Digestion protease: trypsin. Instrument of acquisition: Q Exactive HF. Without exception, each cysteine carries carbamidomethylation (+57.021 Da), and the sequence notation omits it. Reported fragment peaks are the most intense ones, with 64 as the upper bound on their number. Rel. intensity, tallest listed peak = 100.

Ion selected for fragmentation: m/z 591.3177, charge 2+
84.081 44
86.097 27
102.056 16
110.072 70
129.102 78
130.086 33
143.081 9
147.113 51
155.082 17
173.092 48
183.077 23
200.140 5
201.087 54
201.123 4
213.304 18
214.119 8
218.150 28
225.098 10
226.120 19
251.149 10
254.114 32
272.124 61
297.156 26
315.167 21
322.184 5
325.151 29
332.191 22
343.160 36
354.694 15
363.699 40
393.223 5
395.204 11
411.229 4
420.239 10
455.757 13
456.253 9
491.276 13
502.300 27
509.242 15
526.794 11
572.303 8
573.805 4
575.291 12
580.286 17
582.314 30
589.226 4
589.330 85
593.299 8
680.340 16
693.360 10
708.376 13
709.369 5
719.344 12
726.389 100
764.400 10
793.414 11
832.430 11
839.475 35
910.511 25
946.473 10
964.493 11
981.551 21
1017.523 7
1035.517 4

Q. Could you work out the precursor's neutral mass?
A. Mass (neutral) 1180.621 Da, computed as (m/z − 1.00728) × 2.

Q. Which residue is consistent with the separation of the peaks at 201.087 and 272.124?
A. Gap of 71.037 observed, consistent with residue mass 71.037 for alanine (A).

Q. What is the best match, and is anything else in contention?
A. EAAALHSGLNAK
Chance of being right: 99%

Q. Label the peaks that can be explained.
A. 84.081 immonium K-NH3; 86.097 immonium L/I; 102.056 a1; 110.072 immonium H; 129.102 y1-H2O; 130.086 y1-NH3; 143.081 int. AA; 147.113 y1; 173.092 a2; 183.077 b2-H2O; 200.140 y2-H2O; 201.087 b2; 201.123 y2-NH3; 214.119 int. AAA; 218.150 y2; 225.098 int. HS; 251.149 int. LH; 254.114 b3-H2O; 272.124 b3; 297.156 b6(2+); 315.167 y3-NH3; 325.151 b4-H2O; 332.191 y3; 343.160 b4; 354.694 y7-H2O(2+); 363.699 y7(2+); 393.223 int. AALH; 395.204 int. LHSG; 411.229 y8-H2O(2+); 420.239 y8(2+); 455.757 y9(2+); 456.253 b5; 491.276 y10(2+); 502.300 y5; 526.794 y11(2+); 572.303 y6-NH3; 575.291 b6-H2O; 582.314 p-H2O(2+); 589.330 y6; 593.299 b6; 680.340 b7; 708.376 y7-H2O; 709.369 y7-NH3; 719.344 b8-H2O; 726.389 y7; 832.430 b9-H2O; 839.475 y8; 910.511 y9; 946.473 b10-H2O; 964.493 b10; 981.551 y10; 1017.523 b11-H2O; 1035.517 b11